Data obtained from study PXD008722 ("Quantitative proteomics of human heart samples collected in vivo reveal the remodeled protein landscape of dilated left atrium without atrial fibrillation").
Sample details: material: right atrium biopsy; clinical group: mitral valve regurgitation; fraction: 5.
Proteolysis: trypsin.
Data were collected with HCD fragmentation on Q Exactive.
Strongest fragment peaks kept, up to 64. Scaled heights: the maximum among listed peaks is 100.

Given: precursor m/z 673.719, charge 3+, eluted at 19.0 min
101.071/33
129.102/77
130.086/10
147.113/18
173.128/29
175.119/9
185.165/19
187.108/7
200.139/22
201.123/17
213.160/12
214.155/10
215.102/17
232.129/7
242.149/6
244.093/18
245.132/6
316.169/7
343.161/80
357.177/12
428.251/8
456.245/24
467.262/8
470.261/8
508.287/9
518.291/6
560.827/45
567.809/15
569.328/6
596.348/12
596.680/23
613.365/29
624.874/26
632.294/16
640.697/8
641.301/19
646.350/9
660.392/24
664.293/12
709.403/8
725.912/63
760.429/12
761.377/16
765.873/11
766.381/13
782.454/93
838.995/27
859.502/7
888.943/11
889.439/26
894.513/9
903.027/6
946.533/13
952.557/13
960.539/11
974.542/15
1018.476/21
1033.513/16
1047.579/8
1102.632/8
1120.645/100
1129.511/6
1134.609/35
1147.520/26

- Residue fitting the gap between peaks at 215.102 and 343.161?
  The difference is 128.059, which corresponds to glutamine (Q), residue mass 128.059.

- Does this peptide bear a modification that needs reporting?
  No, none.

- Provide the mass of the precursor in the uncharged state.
  2018.135 Da [(m/z − 1.00728) × 3].

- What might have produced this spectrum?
  VDQIIMAKPAGGPKPPSGKK
Confidence: 0.99

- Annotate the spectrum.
  imm(Q) 101.071 | y1-H2O 129.102 | y1-NH3 130.086 | y1 147.113 | a2 187.108 | int AK 200.139 | int QI-CO 214.155 | b2 215.102 | int QI 242.149 | int DQ 244.093 | int IM 245.132 | int IMA 316.169 | b3 343.161 | int DQI 357.177 | a4 428.251 | b4 456.245 | int PPSGK 467.262 | int DQII 470.261 | int PAGGPK 508.287 | y12++ 560.827 | b5 569.328 | y6 613.365 | y13++ 624.874 | y19+++ 640.697 | y14++ 660.392 | y15++ 725.912 | y16++ 782.454 | y17++ 838.995 | y18-NH3++ 894.513 | y18++ 903.027 | y10 952.557 | y19++ 960.539 | y12-H2O 1102.632 | y12 1120.645
Probably mixed in: SLEEQDQETLR, 2+, precursor 674.32. Ions: y1 175.119 | b2 201.123 | y4 518.291 | y5 646.350 | y6 761.377 | y7 889.439 | y8 1018.476 | y9 1147.520